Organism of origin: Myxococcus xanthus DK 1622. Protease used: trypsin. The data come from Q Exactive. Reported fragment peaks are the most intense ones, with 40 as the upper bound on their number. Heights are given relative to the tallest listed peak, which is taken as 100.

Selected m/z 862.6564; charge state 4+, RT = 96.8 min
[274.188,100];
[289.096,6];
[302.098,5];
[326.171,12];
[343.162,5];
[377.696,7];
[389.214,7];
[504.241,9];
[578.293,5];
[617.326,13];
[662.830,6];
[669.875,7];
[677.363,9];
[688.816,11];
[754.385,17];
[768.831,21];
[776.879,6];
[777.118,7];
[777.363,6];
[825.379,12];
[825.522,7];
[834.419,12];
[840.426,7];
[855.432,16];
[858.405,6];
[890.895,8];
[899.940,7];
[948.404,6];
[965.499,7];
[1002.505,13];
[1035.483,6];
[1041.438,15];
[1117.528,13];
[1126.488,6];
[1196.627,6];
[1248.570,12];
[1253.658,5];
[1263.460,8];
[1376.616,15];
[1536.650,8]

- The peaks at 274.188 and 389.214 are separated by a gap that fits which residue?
  Observed 115.026, residue mass 115.027, matched to aspartate (D).

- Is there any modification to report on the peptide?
  Yes; carbamidomethylation on C18.

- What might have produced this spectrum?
  LTEPHVYKVEGIGEDMLC[Carbamidomethyl]GAMDFTHLDDVR
Confidence in the match: confident
Close rivals: none in contention

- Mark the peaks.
  y2 = 274.19 | int. C[Carbamidomethyl]GA = 289.10 | int. GED = 302.10 | b3-18 = 326.17 | y6(2+) = 377.70 | y3 = 389.21 | y4 = 504.24 | b5 = 578.29 | y5 = 617.33 | b6 = 677.36 | y12(2+) = 688.82 | y6 = 754.39 | y13(2+) = 768.83 | y14(2+) = 825.38 | b15(2+) = 834.42 | b7 = 840.43 | y7 = 855.43 | p-17(4+) = 858.41 | y15(2+) = 890.90 | b16(2+) = 899.94 | y16(2+) = 948.40 | y8 = 1002.51 | y27(3+) = 1035.48 | y18(2+) = 1041.44 | y9 = 1117.53 | y20(2+) = 1126.49 | b10 = 1196.63 | y10 = 1248.57 | b11 = 1253.66 | y12 = 1376.62 | y13 = 1536.65

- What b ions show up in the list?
  b5, b6, b7, b10, b11, b15 and b16.

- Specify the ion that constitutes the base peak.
  That's y2 at m/z 274.188, in other words the last 2 residues (VR), charge 1+.

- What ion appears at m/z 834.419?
  m/z 834.419 is labelled b15(2+), which refers to the first 15 residues (LTEPHVYKVEGIGED), charge 2+.